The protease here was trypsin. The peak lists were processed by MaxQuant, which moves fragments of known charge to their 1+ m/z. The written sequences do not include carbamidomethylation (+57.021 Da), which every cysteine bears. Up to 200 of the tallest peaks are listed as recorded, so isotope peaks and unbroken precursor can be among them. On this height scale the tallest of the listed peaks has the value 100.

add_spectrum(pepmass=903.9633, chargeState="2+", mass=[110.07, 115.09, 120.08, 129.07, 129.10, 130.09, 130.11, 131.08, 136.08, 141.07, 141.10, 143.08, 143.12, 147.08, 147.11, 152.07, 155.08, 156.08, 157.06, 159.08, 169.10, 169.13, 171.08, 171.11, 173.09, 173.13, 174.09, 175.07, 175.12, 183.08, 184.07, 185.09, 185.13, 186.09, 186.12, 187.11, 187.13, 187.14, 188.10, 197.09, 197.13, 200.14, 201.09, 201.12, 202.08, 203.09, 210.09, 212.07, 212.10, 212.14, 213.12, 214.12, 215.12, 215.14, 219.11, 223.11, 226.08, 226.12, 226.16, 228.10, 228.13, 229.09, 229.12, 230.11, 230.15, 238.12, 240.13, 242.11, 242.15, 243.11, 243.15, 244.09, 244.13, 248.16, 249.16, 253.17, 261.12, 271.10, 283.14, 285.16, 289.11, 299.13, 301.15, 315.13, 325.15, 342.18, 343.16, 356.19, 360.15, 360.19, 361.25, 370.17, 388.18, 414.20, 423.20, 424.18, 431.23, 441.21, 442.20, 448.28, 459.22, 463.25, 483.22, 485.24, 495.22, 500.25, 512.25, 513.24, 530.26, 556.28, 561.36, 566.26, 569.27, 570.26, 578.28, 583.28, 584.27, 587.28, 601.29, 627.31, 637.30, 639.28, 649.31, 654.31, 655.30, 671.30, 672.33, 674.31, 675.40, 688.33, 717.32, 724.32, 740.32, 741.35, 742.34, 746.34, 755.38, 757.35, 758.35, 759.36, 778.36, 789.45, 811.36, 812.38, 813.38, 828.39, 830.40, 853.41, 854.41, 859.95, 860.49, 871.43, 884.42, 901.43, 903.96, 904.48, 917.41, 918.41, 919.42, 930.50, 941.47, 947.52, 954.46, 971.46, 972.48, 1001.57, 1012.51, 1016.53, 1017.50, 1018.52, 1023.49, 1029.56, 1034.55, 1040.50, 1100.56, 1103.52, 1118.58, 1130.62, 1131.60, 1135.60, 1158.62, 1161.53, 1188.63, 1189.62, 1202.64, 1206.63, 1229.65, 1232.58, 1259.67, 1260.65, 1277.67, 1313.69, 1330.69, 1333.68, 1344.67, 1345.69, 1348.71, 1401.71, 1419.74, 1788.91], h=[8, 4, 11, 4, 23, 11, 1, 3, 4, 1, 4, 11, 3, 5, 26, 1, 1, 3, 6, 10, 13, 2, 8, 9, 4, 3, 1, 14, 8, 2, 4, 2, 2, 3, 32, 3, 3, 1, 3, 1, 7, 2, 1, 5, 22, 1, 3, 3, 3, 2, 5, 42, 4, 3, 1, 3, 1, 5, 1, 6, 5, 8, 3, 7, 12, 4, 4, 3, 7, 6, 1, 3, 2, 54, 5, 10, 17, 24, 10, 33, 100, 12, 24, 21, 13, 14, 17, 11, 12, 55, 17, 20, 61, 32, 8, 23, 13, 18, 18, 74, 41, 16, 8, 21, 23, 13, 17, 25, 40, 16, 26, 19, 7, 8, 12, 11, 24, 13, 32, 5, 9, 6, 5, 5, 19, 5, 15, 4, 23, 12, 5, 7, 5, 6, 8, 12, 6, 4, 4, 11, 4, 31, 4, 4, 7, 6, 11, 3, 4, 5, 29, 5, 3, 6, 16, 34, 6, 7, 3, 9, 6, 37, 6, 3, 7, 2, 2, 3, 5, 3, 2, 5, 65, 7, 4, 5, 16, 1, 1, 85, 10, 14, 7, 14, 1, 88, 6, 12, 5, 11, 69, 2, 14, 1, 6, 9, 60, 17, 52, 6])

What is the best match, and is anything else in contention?
SSNVAAAATSSANNLSITK
Confidence in the match: 99%

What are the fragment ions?
y1 147.11, y2 248.16, y3 361.25, y4 448.28, y5 561.36, y6 675.40, y7 789.45, y9 947.52, y10 1034.55, y11 1135.60, y12 1206.63, y13 1277.67, y14 1348.71, y15 1419.74, b2 175.07, b3 289.11, b4 388.18, b5 459.22, b6 530.26, b7 601.29, b8 672.33, y1-H2O 129.10, y1-NH3 130.09, y2-H2O 230.15, y12-H2O 1188.63, y12-NH3 1189.62, y13-H2O 1259.67, y13-NH3 1260.65, y14-H2O 1330.69, b2-H2O 157.06, b3-H2O 271.10, b4-H2O 370.17, b5-H2O 441.21, b5-NH3 442.20, b6-H2O 512.25, b6-NH3 513.24, b7-H2O 583.28, b7-NH3 584.27, b8-NH3 655.30, a2 147.08, a3 261.12, a4 360.19, precursor++ 903.96, int AA-CO 115.09, int SA-CO 131.08, int SA-H2O 141.07, int AA 143.08, int VA-CO 143.12, int AT-H2O 155.08, int SA 159.08, int VA 171.11, int AT 173.09, int LS-CO 173.13, int SN-CO 174.09, int SN-H2O 184.07, int AN 186.09, int NV-CO 186.12, int IT-CO 187.14, int IT-H2O 197.13, int NL-CO 200.14, int LS 201.12, int SN 202.08, int NV 214.12, int IT 215.14, int AAT-H2O 226.12, int NL 228.13, int NN 229.09, int VAA 242.15, int AAT 244.13, int SNV-H2O 283.14, int NVA 285.16, int SNV 301.15, int NNL 342.18, int NVAA 356.19, int SSAN 360.15, y1-H2O 13C 130.11, int NV-CO 13C 187.13, int SN 13C 203.09, int NV 13C 215.12, int VAA 13C 243.15, y2 13C 249.16

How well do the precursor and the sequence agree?
Theoretical m/z = 903.9632, thus error = +0.1 ppm.

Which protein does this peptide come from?
Large ribosomal subunit protein uL4m (LOC118265283, A0A9R0CYQ0, Spodoptera frugiperda), residues 24 to 42; number of other genes with the same peptide: 1.